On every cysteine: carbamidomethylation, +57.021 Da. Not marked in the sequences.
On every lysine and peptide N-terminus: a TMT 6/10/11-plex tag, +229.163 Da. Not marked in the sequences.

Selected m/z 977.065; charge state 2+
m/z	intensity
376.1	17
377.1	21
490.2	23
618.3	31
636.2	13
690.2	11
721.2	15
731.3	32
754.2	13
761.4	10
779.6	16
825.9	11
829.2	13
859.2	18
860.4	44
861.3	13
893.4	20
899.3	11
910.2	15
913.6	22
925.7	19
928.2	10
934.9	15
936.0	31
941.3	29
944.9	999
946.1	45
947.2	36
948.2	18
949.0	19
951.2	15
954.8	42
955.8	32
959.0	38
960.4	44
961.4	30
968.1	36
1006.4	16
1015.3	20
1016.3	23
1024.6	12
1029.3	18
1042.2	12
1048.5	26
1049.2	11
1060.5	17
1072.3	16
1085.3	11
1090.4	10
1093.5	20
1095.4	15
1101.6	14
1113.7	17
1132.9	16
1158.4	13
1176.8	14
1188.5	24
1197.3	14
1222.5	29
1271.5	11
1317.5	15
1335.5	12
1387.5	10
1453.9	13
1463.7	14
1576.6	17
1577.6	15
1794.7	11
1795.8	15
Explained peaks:
| m/z | ion |
|---|---|
| 893.4 | y5 |
| 1222.5 | y8 |
| 377.1 | b1 |
| 490.2 | b2 |
| 731.3 | b4 |
| 860.4 | b5 |
| 1188.5 | b8 |
| 968.1 | precursor-18^2+ |
| 861.3 | b5 isotope |
Match: FLQLESLQELM(+15.99)K
Match probability: 0.99
PTMs: oxidation on M11
Chemical formula: C83[13C]8H151N17[15N]2O25S
Share of listed intensity explained: 10%
Backbone bonds with an ion: 6 of 11
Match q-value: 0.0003
Taxon: Homo sapiens
Measured neutral mass: 1952.115 Da
Order taken from the database: Q3-L4, S6-L7, E9-K12

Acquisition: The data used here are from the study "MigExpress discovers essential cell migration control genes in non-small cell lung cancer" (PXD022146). The sample was sourced from Homo sapiens. Experimental condition: material: cultured cells (cell lysate); medium: RPMI with 10% FBS. Cleaved with trypsin. Mass spectrometer Orbitrap Fusion Lumos, fragmentation CID. Expect fragment mass errors of up to 0.5 m/z.